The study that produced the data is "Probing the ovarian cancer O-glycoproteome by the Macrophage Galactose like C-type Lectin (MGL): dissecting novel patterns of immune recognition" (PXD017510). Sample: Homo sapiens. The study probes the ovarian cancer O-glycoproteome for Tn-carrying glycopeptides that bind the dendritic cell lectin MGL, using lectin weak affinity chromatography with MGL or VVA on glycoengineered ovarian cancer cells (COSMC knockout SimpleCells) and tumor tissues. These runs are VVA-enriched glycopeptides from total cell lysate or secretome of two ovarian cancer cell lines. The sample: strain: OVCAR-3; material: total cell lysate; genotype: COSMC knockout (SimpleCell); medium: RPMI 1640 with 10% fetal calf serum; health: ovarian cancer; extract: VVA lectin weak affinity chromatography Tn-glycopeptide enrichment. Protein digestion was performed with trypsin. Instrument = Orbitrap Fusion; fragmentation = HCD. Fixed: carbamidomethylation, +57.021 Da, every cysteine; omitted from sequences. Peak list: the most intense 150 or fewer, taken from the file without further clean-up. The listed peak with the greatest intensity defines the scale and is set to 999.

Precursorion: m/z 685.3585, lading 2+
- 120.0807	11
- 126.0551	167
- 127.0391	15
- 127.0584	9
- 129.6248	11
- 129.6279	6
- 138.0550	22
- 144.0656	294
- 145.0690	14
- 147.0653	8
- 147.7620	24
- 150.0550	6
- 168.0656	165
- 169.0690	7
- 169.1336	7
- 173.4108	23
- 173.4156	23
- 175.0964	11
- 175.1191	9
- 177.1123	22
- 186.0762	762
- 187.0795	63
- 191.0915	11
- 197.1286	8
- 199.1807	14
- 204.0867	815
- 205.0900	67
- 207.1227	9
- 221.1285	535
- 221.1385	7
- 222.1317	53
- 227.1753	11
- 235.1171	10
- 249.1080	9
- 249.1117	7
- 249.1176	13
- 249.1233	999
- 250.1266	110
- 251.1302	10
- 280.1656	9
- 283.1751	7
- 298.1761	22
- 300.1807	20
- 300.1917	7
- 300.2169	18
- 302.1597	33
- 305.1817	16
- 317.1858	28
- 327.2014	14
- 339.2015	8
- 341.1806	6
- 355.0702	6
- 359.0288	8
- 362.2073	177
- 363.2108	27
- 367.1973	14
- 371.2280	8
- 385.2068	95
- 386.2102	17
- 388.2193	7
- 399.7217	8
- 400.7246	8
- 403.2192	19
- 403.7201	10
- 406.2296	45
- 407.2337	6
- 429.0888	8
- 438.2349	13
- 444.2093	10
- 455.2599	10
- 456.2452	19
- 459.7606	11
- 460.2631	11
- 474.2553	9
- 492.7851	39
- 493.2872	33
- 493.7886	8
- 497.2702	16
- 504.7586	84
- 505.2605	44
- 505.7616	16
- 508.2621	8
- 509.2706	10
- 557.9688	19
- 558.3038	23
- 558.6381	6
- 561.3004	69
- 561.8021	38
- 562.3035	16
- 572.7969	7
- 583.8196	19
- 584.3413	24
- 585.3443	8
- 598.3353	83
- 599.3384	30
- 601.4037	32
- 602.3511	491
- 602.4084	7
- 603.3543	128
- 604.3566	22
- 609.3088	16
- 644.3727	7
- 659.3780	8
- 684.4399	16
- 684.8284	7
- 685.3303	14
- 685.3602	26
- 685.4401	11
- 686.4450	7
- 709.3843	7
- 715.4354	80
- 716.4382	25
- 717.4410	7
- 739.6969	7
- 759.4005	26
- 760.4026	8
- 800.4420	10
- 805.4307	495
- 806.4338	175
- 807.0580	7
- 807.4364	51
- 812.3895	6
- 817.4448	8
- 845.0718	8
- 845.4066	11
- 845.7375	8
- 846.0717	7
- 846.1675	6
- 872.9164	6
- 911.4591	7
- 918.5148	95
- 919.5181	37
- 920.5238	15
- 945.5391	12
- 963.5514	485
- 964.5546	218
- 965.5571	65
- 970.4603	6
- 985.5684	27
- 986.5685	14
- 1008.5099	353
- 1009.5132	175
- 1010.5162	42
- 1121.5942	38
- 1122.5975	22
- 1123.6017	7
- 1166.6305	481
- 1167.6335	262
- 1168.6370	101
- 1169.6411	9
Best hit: no confident match
Precursor neutral mass: 1368.702 Da